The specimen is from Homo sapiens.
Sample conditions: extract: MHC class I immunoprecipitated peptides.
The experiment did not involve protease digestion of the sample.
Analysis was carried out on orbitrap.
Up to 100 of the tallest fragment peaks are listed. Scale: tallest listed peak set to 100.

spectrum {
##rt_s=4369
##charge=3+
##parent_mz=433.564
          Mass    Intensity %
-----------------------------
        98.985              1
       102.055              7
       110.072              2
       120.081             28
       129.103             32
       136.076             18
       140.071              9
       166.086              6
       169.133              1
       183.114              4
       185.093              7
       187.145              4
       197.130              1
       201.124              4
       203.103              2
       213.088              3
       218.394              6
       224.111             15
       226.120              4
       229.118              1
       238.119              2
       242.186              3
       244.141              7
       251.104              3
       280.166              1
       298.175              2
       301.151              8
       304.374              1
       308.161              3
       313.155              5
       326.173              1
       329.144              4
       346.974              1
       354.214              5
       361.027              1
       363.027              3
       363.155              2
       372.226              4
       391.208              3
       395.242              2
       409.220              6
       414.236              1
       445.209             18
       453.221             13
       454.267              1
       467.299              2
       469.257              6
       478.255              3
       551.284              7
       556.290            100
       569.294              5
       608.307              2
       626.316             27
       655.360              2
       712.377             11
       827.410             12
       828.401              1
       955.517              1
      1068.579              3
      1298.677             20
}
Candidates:
1. ETIKDGVSRFF 99%
Modifications: none; Molecular formula: C59H91N15O18; Theoretical neutral mass: 1297.6667 Da; Explained intensity: 58%; Backbone bonds with an ion: 9 of 10; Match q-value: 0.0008; Source protein: Inositol polyphosphate multikinase (IPMK, Q8NFU5); Neutral mass: 1297.670 Da; Residues whose order the peaks leave open: E1-T2
What each peak is: 102.06 -> a1, 120.08 -> imm. F, 166.09 -> y1, 203.10 -> a2, 213.09 -> b2-H2O, 242.19 -> internal IK, 244.14 -> internal SR, 301.15 -> internal KDG, 313.16 -> y2, 326.17 -> b3-H2O, 391.21 -> internal SRF, 414.24 -> internal IKDG, 454.27 -> b4-H2O, 469.26 -> y3, 478.26 -> y8 2+, 556.29 -> y4, 569.29 -> b5-H2O, 626.32 -> b6-H2O, 655.36 -> y5, 712.38 -> y6, 827.41 -> y7, 955.52 -> y8, 1068.58 -> y9, 1298.68 -> precursor